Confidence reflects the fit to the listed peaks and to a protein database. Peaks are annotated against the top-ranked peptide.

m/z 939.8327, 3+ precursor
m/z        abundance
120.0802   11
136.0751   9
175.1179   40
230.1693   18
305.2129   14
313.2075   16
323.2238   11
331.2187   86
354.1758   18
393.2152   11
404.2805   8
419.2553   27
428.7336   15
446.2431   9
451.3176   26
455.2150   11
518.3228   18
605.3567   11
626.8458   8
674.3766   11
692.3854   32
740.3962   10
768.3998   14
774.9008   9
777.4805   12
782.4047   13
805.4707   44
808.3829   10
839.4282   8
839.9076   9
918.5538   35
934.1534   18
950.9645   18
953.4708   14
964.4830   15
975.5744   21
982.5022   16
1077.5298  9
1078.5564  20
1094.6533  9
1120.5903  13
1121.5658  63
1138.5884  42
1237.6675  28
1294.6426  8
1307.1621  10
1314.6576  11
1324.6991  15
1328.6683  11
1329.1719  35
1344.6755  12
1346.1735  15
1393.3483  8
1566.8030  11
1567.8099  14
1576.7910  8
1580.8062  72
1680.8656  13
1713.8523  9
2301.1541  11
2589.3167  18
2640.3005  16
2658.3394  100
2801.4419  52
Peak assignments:
ion	m/z
imm(F)	120.0802
y1	175.1179
intact tag	305.2129
y2-H2O	313.2075
y2	331.2187
int(PANA)	354.1758
y6²⁺	393.2152
b1	419.2553
y7²⁺	428.7336
y3	446.2431
int(PIED)	455.2150
b2	518.3228
b3	605.3567
b4-H2O	674.3766
b4	692.3854
y6-NH3	768.3998
a5	777.4805
b5	805.4707
y7-NH3	839.4282
y15-NH3²⁺	839.9076
b6	918.5538
precursor-NH3³⁺	934.1534
y8-NH3	953.4708
b7	975.5744
y10-H2O	1120.5903
y10-NH3	1121.5658
y10	1138.5884
b9	1237.6675
b10	1324.6991
b12	1566.8030
b12 isotope	1567.8099
y14	1580.8062
Sequence: (+304.21)-NVSSILGFDSNQLPANAPIEDRR [0.99]
Mass error: +0.7 ppm
Matched intensity: 58%
Bond coverage: 16 of 22
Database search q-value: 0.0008
Organism: Mus musculus
Observed mass: 2816.476 Da

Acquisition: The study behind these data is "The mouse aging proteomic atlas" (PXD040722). The analysed material came from Mus musculus. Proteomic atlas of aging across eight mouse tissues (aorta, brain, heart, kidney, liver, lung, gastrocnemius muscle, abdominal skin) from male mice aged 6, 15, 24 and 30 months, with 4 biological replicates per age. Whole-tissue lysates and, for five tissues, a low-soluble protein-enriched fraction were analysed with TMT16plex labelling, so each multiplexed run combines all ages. Sample conditions: strain: C57BL/6J; genotype: wild type; mixed in run: ages 6, 15, 24 and 30 months. The proteins were cleaved with trypsin. MS instrument: Orbitrap Fusion Lumos.